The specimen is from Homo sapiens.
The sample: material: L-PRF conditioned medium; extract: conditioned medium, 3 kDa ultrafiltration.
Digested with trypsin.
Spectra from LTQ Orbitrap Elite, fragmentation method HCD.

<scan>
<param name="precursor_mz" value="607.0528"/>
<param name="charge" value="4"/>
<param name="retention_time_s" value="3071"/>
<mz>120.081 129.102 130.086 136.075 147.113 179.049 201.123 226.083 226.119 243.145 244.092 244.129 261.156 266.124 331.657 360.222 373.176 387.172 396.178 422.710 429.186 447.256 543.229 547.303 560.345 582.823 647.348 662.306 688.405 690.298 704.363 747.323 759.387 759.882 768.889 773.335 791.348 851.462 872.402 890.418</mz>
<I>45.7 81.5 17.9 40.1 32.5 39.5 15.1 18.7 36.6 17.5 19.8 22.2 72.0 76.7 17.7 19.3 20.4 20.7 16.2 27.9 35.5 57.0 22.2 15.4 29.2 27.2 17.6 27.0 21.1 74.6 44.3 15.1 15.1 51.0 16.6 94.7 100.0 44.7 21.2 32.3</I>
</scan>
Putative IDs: {"[Carbamidomethyl]-AHYGGFTVQNEANKYQISVNK": "50%", "AH[Carbamidomethyl]YGGFTVQNEANKYQISVNK": "25%"}
Too few site-determining ions to place the modification firmly.
Fragment matches, taking the likeliest candidate: 120.08 (Imm-F), 129.10 (y1-H2O), 130.09 (y1-NH3), 136.08 (Imm-Y), 147.11 (y1), 201.12 (internal TV), 226.08 (internal NE-H2O), 243.15 (y2-H2O), 244.09 (internal NE), 244.13 (y2-NH3), 261.16 (y2), 266.12 (b2), 360.22 (y3), 387.17 (b7-H2O(2+)), 396.18 (b7(2+)), 429.19 (b3), 447.26 (y4), 543.23 (b5), 547.30 (y9(2+)), 560.35 (y5), 582.82 (y10(2+)), 647.35 (y11(2+)), 662.31 (a6), 688.41 (y6), 690.30 (b6), 704.36 (y12(2+)), 759.39 (y13-H2O(2+)), 759.88 (y13-NH3(2+)), 773.34 (b7-H2O), 791.35 (b7), 851.46 (y7), 872.40 (b8-H2O), 890.42 (b8)